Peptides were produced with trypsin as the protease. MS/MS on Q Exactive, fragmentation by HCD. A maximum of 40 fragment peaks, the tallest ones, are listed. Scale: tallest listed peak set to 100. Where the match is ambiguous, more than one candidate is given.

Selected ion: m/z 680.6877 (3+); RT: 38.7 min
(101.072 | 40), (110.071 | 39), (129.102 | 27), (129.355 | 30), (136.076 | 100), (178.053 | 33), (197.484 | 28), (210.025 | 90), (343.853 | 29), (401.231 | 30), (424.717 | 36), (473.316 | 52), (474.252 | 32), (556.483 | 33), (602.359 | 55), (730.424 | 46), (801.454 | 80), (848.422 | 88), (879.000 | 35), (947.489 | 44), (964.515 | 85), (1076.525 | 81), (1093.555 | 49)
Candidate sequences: {"SPDGHLLQVEYAQEAVRK": "90%"}
Elemental formula: C89H142N26O29 | Mass error: -1.1 ppm | Neutral mass: 2039.041 Da | Termini: one end was not made by the enzyme
Matched peaks: 136.08 [Y immonium], 848.42 [b8+], 964.52 [y8+], 1076.53 [b10+], 801.45 [y7+], 602.36 [y5+], 473.32 [y4+], 1093.56 [y9+], 730.42 [y6+], 947.49 [b9+], 101.07 [Q immonium], 110.07 [H immonium], 424.72 [b8++], 474.25 [b9++], 401.23 [y7++], 129.10 [y1-H2O+]